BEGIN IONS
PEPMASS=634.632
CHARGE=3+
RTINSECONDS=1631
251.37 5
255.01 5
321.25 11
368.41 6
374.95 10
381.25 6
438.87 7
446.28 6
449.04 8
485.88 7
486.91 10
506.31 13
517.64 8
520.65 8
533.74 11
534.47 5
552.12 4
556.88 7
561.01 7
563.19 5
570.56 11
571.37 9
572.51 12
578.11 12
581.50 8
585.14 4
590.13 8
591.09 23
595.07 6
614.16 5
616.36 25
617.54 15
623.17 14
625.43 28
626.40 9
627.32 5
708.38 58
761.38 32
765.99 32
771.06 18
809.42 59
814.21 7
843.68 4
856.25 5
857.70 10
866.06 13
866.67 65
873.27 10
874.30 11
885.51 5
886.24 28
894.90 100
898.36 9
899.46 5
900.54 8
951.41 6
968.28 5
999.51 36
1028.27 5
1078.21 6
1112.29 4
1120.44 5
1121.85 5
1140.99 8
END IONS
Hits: {"IGNSDFQEIHPC[+57.0215]ESLR": 0.99}
Mods: carbamidomethylation on C12
Elemental formula: C80H124N24O28S
Theoretical neutral mass: 1900.8738 Da
Share of listed intensity explained: 46%
Bond coverage: 8 of 15
Species: Trichococcus patagoniensis
Measured neutral mass: 1900.874 Da
Order taken from the database: F6-E8, P11-R16
Fragment ions:
| m/z | ion |
|---|---|
| 446.28 | b8++ |
| 506.31 | y8++ |
| 578.11 | y14+++ |
| 616.36 | b6-H2O+ |
| 708.38 | y11++ |
| 761.38 | y6+ |
| 765.99 | y12++ |
| 809.42 | y13++ |
| 866.67 | y14++ |
| 894.90 | y15++ |
| 898.36 | y7+ |
| 899.46 | y7+ isotope |

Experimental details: The biological source of the sample is Trichococcus patagoniensis. Recorded for this sample: strain: DSM 18806T; material: cells; treatment: growth at 30 °C; extract: French press lysate, in-gel tryptic digest; fraction: gel slice d. The protease used was trypsin. Spectra were acquired by CID fragmentation; the instrument was LTQ Orbitrap. MS2 resolution: low (0.5 m/z tolerance).